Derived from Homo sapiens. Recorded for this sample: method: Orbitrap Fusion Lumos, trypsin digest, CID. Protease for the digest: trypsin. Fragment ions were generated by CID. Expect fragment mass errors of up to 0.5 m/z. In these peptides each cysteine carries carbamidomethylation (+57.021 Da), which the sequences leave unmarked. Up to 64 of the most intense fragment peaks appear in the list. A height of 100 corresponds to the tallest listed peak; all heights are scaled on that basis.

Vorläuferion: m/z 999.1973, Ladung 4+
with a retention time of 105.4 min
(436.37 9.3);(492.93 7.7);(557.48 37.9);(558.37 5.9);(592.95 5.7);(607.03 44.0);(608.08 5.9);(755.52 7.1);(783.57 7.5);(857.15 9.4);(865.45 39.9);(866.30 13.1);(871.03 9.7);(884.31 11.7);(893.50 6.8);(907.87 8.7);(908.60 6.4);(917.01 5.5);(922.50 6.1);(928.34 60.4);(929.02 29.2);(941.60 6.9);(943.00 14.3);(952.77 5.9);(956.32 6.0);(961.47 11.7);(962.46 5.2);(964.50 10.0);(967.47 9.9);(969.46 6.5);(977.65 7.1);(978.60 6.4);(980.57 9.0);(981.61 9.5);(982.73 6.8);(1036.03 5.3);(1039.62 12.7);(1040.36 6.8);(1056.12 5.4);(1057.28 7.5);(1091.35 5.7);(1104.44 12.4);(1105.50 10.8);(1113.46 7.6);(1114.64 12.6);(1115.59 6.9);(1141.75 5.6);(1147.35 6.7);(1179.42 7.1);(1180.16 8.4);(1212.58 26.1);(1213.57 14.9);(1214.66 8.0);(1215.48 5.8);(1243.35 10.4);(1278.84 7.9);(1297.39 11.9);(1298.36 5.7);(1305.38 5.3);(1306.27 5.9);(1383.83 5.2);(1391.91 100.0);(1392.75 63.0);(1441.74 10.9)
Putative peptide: REGDHEFLEVPEAQEDVEATFPVHQPGN(deam)YSCSYR
Probability: 75%
Fragment ions: 436.37 = b7++, 492.93 = b8++, 557.48 = b9++, 607.03 = b10++, 783.57 = y13++, 857.15 = y14++, 884.31 = b15++, 907.87 = y15++, 928.34 = y24+++, 941.60 = b16++, 943.00 = y16++, 961.47 = y25+++, 964.50 = b25+++, 967.47 = b8-NH3, 1057.28 = y18++, 1104.44 = y9, 1105.50 = y9 iso1, 1113.46 = b9, 1114.64 = y19++, 1141.75 = b20++, 1212.58 = b10, 1213.57 = b10 iso1, 1243.35 = y21++, 1278.84 = y22++, 1391.91 = y24++